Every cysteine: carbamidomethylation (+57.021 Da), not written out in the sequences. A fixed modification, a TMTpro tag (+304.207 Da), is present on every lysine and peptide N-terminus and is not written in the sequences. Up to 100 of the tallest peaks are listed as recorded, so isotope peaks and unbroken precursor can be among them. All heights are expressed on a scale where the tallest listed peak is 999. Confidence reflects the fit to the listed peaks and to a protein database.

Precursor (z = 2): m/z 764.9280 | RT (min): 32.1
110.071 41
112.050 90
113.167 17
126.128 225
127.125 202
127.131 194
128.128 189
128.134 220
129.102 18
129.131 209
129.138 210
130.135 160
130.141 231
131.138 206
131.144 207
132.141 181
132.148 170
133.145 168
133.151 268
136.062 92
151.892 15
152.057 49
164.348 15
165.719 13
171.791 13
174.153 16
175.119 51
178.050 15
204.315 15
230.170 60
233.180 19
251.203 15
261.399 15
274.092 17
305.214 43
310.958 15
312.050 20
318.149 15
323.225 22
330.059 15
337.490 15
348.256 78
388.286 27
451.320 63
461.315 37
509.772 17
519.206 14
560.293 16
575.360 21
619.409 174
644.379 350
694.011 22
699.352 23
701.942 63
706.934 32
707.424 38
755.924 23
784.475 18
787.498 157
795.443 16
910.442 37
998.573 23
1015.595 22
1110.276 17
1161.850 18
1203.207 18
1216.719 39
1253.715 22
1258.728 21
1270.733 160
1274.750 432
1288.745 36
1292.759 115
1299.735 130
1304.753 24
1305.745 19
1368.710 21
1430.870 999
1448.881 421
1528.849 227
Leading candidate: RNS[Phospho]PAPAK (confidence 0.98)
Chemical formula: C51[13C]14H112N15[15N]4O20P
Precursor mass error: -0.3 ppm
Precursor neutral mass: 1527.841 Da
Residues the ladder does not order: P4-A5, P6-A7
Peak identities:
126.128 tag reporter
127.125 tag reporter
127.131 tag reporter
128.128 tag reporter
128.134 tag reporter
129.131 tag reporter
129.138 tag reporter
130.135 tag reporter
130.141 tag reporter
131.138 tag reporter
131.144 tag reporter
132.141 tag reporter
132.148 tag reporter
133.145 tag reporter
133.151 tag reporter
305.214 cleaved tag
451.320 y1+
461.315 b1+
575.360 b2+
619.409 y3+
644.379 b3-H3PO4+
755.924 p-H2O++
787.498 y5+
910.442 b5+
1528.849 p+

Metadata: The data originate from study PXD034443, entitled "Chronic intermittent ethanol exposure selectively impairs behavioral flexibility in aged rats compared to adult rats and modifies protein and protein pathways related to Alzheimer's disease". Sample species: Rattus norvegicus. The sample: material: hippocampus; time: aged (70 weeks old at start); extract: phosphopeptide enrichment; tmt mix: ethanol gavage and water gavage rats; fraction: 11. Digest: trypsin. Run on Q Exactive HF.